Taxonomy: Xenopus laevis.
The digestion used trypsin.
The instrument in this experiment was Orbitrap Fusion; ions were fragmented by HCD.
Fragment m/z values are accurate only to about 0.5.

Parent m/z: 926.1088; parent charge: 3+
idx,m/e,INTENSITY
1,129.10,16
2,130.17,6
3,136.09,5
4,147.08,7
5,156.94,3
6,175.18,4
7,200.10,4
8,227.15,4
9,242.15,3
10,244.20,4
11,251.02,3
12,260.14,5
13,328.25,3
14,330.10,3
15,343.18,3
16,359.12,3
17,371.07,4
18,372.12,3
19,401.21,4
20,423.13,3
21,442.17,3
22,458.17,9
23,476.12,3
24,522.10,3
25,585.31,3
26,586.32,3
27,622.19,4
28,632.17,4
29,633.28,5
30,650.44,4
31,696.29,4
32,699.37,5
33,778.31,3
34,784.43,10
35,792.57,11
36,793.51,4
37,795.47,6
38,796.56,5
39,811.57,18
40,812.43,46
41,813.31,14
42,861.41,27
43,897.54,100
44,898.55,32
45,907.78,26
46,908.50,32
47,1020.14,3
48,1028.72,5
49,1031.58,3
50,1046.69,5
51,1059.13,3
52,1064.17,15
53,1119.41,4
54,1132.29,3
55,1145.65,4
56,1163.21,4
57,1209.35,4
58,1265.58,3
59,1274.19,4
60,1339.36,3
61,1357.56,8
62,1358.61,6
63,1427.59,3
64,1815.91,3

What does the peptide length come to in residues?
Number of residues: 26.

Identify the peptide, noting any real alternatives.
1. VGSDYQAQIPECKPDNTSPSGNVELK	near certain, 99%

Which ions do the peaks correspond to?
[(129.10, "a2 or y1-H2O"), (136.09, "immonium Y"), (147.08, "y1"), (156.94, "b2"), (242.15, "y2-H2O"), (244.20, "b3"), (260.14, "y2"), (359.12, "b4"), (522.10, "b5"), (585.31, "y5-NH3"), (632.17, "b6-H2O"), (633.28, "b6-NH3"), (907.78, "y17++"), (1028.72, "y19++"), (1031.58, "y10"), (1064.17, "y20++"), (1145.65, "y11"), (1339.36, "y25++"), (1357.56, "y13"), (1358.61, "y13 M+1")]

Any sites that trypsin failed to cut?
No site was missed.

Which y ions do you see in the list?
y1, y2, y10, y11, y13, y17, y19, y20 and y25.

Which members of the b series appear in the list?
b2, b3, b4 and b5.